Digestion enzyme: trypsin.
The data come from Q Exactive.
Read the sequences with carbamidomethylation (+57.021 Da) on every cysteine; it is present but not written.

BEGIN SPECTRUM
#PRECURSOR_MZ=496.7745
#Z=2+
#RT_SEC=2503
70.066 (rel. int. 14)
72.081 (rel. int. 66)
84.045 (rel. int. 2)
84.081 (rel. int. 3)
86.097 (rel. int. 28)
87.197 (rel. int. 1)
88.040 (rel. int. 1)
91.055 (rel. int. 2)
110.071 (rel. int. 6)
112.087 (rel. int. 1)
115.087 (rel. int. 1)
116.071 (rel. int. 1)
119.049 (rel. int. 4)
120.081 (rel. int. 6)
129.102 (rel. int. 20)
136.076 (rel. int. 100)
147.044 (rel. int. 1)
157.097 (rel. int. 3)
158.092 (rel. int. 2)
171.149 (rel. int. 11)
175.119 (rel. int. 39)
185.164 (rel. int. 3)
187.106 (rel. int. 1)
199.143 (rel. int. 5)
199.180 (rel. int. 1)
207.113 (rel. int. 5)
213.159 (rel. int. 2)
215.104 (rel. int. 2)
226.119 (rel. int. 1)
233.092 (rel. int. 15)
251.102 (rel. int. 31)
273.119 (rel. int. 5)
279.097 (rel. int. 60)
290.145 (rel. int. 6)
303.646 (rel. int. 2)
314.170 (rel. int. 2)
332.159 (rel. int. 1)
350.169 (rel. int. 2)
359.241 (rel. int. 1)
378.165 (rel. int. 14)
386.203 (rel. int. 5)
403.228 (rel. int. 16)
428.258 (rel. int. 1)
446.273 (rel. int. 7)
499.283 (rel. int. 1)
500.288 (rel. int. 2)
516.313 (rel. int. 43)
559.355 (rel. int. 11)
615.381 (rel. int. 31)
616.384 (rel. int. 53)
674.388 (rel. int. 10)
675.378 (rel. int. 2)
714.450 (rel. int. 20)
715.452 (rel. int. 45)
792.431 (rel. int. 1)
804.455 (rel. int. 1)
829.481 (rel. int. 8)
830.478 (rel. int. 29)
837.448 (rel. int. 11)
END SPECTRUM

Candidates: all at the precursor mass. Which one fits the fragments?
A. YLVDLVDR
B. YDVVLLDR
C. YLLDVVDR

The peptide is YDVVLLDR (B). Matched b and y fragment ions: 3 for A, 9 for B and 3 for C.

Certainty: 99%
Annotated peaks:
imm. Y	136.076
imm. V	72.081
b2+	279.097
y4+	516.313
y1+	175.119
a2+	251.102
y5+	615.381
imm. L/I	86.097
y6+	714.450
y3+	403.228
b3+	378.165
internal VV-CO	171.149
y7+	829.481
y2+	290.145
internal VV	199.143
y3-NH3+	386.203
y2-NH3+	273.119
internal VL-CO	185.164
internal VL	213.159
internal DVV	314.170
y1-NH3+	158.092
a3+	350.169
internal DV	215.104
imm. D	88.040
y4-NH3+	499.283
imm. R-NH3	112.087
internal DV-CO	187.106
Apparently also in the isolation window: GVYDLSALR [z=2] - b2+ 157.097, y3+ 359.241, y4+ 446.273, y5+ 559.355, y7+ 837.448